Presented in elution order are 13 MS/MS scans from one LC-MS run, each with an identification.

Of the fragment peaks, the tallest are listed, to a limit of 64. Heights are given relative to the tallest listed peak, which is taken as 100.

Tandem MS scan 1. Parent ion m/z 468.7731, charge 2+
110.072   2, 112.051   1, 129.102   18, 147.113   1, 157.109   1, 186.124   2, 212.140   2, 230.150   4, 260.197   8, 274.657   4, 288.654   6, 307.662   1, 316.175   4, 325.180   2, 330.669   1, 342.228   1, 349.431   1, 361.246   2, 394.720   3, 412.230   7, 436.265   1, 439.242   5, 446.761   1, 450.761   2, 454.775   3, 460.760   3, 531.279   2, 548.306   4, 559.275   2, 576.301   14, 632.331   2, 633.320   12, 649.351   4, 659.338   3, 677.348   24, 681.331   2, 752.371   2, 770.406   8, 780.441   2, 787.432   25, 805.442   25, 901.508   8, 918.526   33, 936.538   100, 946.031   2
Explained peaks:
936.538	prec
805.442	b7
787.432	b7-H2O
677.348	b6
576.301	b5
260.197	y2
288.654	b5++
439.242	b4
548.306	a5
649.351	a6
659.338	b6-H2O
361.246	y3
559.275	b5-NH3
110.072	imm. H
780.441	y7
330.669	b6-NH3++
What it could be: {"RPANHTKL": "high, 99%"}
Calculated monoisotopic mass: 935.5301 Da
Explained intensity: 63%
Bonds covered: 5 of 7
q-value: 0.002
Taxon: Homo sapiens
Measured neutral mass: 935.532 Da

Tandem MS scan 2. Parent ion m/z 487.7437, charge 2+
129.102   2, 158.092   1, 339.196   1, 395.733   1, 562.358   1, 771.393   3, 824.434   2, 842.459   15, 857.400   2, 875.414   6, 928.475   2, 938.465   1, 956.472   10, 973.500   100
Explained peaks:
857.400	b8
339.196	y6++
What it could be: {"[Gln->pyro-Glu]-QEGTDSKKV": "fairly high, 90%"}
Calculated monoisotopic mass: 973.4716 Da
Explained intensity: 2%
Bonds covered: 2 of 8
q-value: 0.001
Taxon: Homo sapiens
Measured neutral mass: 973.473 Da

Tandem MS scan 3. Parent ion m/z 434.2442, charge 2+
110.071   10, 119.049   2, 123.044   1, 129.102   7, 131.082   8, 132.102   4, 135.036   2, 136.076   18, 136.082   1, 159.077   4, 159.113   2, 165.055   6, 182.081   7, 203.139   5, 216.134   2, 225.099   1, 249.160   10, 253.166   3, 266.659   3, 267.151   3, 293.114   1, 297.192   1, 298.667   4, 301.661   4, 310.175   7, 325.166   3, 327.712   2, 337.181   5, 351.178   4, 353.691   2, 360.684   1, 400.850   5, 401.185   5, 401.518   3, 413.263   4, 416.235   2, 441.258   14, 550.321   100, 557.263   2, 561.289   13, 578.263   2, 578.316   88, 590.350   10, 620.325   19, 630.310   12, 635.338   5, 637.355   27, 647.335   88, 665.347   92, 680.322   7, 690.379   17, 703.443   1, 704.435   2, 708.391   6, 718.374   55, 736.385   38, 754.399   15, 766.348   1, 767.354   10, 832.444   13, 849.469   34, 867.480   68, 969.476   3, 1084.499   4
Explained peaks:
550.321	a5
665.347	b6
647.335	b6-H2O
578.316	b5
867.480	prec
718.374	b7-H2O
736.385	b7
637.355	a6
754.399	y7
441.258	b4
561.289	b5-NH3
110.071	imm. H
131.082	internal SA-CO
708.391	a7
203.139	y2
132.102	y1
159.077	internal SA
413.263	a4
253.166	b2-NH3
225.099	internal HS
What it could be: {"LRGNHSAL": "high, 99%"}
Calculated monoisotopic mass: 866.4722 Da
Explained intensity: 71%
Bonds covered: 5 of 7
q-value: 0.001
Taxon: Homo sapiens
Measured neutral mass: 866.474 Da

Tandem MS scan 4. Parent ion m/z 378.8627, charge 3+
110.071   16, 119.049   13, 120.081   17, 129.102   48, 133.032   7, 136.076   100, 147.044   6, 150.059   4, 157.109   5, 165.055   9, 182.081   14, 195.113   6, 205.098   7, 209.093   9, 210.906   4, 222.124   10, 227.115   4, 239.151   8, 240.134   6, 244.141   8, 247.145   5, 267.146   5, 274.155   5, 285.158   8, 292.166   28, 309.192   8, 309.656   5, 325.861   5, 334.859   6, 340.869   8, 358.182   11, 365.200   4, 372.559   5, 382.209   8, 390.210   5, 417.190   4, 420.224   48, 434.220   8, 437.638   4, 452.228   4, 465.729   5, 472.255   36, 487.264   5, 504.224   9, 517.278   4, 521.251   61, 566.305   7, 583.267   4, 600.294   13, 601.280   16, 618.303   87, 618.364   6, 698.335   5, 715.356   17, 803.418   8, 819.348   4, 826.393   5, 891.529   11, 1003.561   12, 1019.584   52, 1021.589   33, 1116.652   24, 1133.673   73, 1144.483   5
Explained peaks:
136.076	imm. Y
618.303	y5
521.251	y4
420.224	b3
292.166	b2
715.356	y6
601.280	y5-NH3
600.294	y5-H2O
358.182	y6++
504.224	y4-NH3
434.220	y3
244.141	internal SR
566.305	internal PPSRQ
195.113	internal PP
274.155	b2-H2O
826.393	y7-NH3
698.335	y6-NH3
309.656	y5++
517.278	b4
417.190	y3-NH3
150.059	y1
What it could be: {"YKQPPSRQM": "high, 98%"}
Calculated monoisotopic mass: 1133.5652 Da
Explained intensity: 46%
Bonds covered: 6 of 8
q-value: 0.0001
Measured neutral mass: 1133.566 Da

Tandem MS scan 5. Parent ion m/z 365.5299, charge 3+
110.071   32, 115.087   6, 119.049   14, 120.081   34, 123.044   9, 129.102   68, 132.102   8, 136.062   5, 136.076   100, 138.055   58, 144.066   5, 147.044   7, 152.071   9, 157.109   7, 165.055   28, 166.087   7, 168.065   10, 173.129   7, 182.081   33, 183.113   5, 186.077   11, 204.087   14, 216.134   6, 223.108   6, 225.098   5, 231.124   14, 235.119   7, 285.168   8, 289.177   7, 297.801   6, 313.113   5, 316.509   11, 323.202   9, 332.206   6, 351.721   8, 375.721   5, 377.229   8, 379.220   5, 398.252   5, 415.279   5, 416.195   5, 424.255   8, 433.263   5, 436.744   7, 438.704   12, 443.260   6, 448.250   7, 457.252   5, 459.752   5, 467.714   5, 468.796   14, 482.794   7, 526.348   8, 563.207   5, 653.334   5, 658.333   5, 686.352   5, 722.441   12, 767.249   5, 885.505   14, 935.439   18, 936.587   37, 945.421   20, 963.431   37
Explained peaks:
136.076	imm. Y
182.081	y1
110.071	imm. H
323.202	b5-H2O++
526.348	b4
285.168	b2
448.250	b7-H2O++
332.206	b5++
375.721	b6++
398.252	b3
457.252	b7++
What it could be: {"RQLKHSYY": "high, 99%"}
Calculated monoisotopic mass: 1093.5669 Da
Explained intensity: 25%
Bonds covered: 6 of 7
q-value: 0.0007
Taxon: Homo sapiens
Measured neutral mass: 1093.568 Da

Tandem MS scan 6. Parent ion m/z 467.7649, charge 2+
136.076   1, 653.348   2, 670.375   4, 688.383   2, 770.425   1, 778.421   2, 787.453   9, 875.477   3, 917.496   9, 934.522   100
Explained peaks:
934.522	prec
670.375	b7
778.421	y8
653.348	b7-NH3
What it could be: {"RGSAAARVF": "fairly high, 90%"}
Calculated monoisotopic mass: 933.5144 Da
Explained intensity: 82%
Bonds covered: 2 of 8
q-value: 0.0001
Taxon: Homo sapiens
Measured neutral mass: 933.515 Da

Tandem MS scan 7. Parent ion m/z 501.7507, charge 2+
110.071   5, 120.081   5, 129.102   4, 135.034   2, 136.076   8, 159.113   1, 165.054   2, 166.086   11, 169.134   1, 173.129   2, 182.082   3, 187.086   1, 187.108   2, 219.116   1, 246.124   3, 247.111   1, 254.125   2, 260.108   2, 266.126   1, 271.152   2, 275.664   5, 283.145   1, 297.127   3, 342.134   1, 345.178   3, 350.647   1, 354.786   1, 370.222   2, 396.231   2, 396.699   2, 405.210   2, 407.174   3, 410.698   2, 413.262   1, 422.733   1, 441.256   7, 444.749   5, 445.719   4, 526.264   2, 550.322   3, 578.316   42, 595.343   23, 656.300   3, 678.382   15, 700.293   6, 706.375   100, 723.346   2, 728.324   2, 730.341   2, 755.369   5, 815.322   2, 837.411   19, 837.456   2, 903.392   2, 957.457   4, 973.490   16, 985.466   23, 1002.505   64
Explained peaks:
706.375	b6
578.316	b5
837.411	b7
678.382	a6
166.086	y1
441.256	b4
110.071	imm. H
120.081	imm. F
550.322	a5
407.174	y3-H2O
297.127	y2
345.178	b6-NH3++
254.125	b2-NH3
271.152	b2
410.698	b7-NH3++
370.222	b3
260.108	internal QM
413.262	a4
266.126	internal HQ
What it could be: {"NRVAHQMF": "high, 99%"}
Calculated monoisotopic mass: 1001.4865 Da
Explained intensity: 52%
Bonds covered: 6 of 7
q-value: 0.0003
Taxon: Homo sapiens
Measured neutral mass: 1001.487 Da

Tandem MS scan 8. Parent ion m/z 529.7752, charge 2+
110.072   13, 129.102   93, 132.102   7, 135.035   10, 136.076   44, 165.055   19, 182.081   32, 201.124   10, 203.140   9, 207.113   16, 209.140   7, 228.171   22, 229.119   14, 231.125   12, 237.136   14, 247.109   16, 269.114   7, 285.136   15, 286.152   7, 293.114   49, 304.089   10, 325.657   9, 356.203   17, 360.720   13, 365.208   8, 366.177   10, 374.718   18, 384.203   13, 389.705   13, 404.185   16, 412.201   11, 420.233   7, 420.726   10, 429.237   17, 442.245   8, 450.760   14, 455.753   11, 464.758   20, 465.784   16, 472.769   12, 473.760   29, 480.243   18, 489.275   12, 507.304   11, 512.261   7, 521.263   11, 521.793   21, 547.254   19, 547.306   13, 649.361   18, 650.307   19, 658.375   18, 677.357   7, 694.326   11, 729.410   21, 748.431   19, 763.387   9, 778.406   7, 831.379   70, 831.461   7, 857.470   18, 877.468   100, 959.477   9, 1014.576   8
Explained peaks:
877.468	b7
831.379	y6
293.114	y2-H2O
136.076	imm. Y
182.081	y1
228.171	b2
748.431	b6
547.254	y4
374.718	b6++
649.361	b5
480.243	y7++
384.203	internal FHV
110.072	imm. H
694.326	y5
521.263	prec-NH3++
366.177	internal HVE
959.477	y7
What it could be: {"VKHFHVEY": "high, 99%"}
Calculated monoisotopic mass: 1057.5345 Da
Explained intensity: 41%
Bonds covered: 7 of 7
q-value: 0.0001
Taxon: Homo sapiens
Measured neutral mass: 1057.536 Da

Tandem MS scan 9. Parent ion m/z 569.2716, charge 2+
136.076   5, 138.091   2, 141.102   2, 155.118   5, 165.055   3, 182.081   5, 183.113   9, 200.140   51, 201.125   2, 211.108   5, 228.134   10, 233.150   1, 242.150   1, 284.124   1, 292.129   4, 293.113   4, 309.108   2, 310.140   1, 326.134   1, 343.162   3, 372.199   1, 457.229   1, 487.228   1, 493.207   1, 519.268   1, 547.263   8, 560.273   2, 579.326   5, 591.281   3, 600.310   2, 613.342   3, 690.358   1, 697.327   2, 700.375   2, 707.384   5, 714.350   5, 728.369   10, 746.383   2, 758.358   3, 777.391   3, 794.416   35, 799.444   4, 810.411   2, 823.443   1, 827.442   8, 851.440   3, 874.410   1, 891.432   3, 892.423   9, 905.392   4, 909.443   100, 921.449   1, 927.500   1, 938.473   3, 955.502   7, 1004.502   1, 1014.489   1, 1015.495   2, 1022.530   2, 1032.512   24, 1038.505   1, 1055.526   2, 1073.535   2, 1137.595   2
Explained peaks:
547.263	b4
905.392	b7
591.281	y5
758.358	b6
519.268	a4
233.150	y2
1004.502	y8-H2O
What it could be: {"DRFQPNM[Oxidation]TL": "fairly high, 90%"}
Calculated monoisotopic mass: 1136.5284 Da
Explained intensity: 6%
Bonds covered: 3 of 8
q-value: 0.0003
Taxon: Homo sapiens
Measured neutral mass: 1136.529 Da
Probably co-isolated: NLDSQRLQY, 2+, precursor 568.79. Ions: y1 182.081, b2 228.134, y2 310.140, b3 343.162, y4 579.326, y5 707.384, b6 714.350, y6 794.416, b7 827.442, y7 909.443, b8 955.502, y8 1022.530

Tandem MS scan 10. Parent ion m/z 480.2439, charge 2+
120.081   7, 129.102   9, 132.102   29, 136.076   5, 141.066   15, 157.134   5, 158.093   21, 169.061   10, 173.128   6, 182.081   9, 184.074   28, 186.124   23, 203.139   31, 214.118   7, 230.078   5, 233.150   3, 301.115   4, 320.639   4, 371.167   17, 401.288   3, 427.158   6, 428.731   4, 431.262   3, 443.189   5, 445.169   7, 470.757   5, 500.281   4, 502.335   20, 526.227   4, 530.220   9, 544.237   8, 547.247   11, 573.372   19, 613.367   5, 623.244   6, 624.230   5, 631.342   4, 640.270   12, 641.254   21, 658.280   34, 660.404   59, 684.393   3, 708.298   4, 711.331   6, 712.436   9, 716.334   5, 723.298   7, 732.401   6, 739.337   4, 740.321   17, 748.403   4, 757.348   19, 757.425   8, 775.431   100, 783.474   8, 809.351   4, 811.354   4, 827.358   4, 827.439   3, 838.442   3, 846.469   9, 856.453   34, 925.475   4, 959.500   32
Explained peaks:
658.280	b6
203.139	y2
132.102	y1
186.124	a2
641.254	b6-NH3
757.348	b7
740.321	b7-NH3
640.270	b6-H2O
530.220	b5
445.169	internal DNSQ
214.118	b2
443.189	b4
631.342	y6
739.337	b7-H2O
811.354	b8-NH3
What it could be: {"NVDNSQVAL": "high, 99%"}
Calculated monoisotopic mass: 958.4720 Da
Explained intensity: 29%
Bonds covered: 7 of 8
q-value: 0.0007
Taxon: Homo sapiens
Measured neutral mass: 958.473 Da
Probably co-isolated: NADSATRLL, 2+, precursor 480.76. Ions: b3 301.115, y3 401.288, y4 502.335, y5 573.372, y6 660.404, b7 716.334, y7 775.431, y8 846.469

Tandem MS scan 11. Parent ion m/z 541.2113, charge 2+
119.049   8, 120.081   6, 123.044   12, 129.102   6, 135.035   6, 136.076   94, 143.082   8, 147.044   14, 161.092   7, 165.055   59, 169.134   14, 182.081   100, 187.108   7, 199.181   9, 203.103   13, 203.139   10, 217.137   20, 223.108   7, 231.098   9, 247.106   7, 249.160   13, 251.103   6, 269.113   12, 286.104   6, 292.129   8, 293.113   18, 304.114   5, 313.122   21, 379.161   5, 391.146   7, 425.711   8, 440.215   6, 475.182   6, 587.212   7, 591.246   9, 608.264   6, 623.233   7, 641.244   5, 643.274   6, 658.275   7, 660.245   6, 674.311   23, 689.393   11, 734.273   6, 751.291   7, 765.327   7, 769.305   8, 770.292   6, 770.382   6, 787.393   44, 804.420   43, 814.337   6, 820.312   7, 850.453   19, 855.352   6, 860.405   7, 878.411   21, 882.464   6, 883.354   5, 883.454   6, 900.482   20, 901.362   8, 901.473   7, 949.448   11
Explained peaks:
182.081	y1
136.076	imm. Y
313.122	y2
769.305	b7
751.291	b7-H2O
161.092	a2
391.146	b4
587.212	y4-NH3
623.233	b6-H2O
286.104	b3-H2O
304.114	b3
379.161	internal SYQ
641.244	b6
What it could be: {"STDSSYQMY": "high, 99%"}
Calculated monoisotopic mass: 1080.4070 Da
Explained intensity: 32%
Bonds covered: 5 of 8
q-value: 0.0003
Taxon: Homo sapiens
Measured neutral mass: 1080.408 Da
Probably co-isolated: IMDDPAGNSY, 2+, precursor 541.73. Ions: y2 269.113, b4 475.182, y6 608.264, b6 643.274, b8 814.337

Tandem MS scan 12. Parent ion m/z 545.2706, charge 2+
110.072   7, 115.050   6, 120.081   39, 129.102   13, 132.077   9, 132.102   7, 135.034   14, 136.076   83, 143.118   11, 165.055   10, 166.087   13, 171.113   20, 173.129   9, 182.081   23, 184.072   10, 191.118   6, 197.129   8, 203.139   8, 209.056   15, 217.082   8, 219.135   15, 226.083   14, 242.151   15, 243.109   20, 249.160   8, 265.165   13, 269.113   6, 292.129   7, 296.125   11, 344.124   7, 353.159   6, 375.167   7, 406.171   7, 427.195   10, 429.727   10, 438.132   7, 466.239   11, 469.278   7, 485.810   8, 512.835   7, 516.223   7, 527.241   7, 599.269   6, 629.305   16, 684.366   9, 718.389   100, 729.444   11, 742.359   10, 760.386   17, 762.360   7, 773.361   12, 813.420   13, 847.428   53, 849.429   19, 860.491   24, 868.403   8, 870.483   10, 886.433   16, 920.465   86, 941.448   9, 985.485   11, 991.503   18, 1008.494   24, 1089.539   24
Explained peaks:
136.076	imm. Y
847.428	y7
1089.539	prec
243.109	b2
219.135	y2
226.083	b2-NH3
466.239	internal SQHI
684.366	y6
110.072	imm. H
406.171	b3
516.223	internal YSQH
132.102	y1
469.278	y4
353.159	internal SQH
What it could be: {"NQYSQHISL": "high, 99%"}
Calculated monoisotopic mass: 1088.5251 Da
Explained intensity: 26%
Bonds covered: 5 of 8
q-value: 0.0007
Taxon: Homo sapiens
Measured neutral mass: 1088.527 Da

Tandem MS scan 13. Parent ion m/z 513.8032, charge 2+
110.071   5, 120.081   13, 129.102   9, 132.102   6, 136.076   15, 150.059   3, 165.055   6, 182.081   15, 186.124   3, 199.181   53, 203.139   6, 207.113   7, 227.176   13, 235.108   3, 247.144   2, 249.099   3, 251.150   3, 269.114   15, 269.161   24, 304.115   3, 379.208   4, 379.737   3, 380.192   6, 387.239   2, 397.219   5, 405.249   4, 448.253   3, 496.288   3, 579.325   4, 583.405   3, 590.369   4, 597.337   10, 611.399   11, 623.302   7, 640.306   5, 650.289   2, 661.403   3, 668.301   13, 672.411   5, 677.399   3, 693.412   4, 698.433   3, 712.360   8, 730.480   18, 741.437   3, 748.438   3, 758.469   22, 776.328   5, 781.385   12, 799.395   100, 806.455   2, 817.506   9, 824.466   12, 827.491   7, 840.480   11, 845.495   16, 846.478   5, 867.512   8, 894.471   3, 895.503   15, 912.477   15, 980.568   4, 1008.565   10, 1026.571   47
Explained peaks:
136.076	imm. Y
895.503	b8
120.081	imm. F
824.466	b7
867.512	a8
132.102	y1
203.139	y2
590.369	b5
677.399	b6
448.253	b8++
806.455	b7-H2O
What it could be: {"KKVYASFAL": "fairly high, 90%"}
Calculated monoisotopic mass: 1025.5910 Da
Explained intensity: 13%
Bonds covered: 4 of 8
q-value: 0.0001
Taxon: Homo sapiens
Measured neutral mass: 1025.592 Da
Probably co-isolated: LLSDTVQHL, 2+, precursor 513.29. Ions: b2 227.176, y2 269.161, y3 397.219, y4 496.288, y5 597.337, y6 712.360, y7 799.395, b8 894.471, y8 912.477

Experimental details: Sample from Homo sapiens. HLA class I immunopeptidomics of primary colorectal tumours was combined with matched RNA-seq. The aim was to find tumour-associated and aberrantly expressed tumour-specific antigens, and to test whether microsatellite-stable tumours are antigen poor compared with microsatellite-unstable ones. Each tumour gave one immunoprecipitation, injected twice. Conditions of this sample: material: primary tumor tissue (colon); clinical group: colorectal adenocarcinoma; extract: HLA class I peptides (W6/32 immunoprecipitation). No protease was used to prepare these peptides. MS used: Orbitrap Ascend.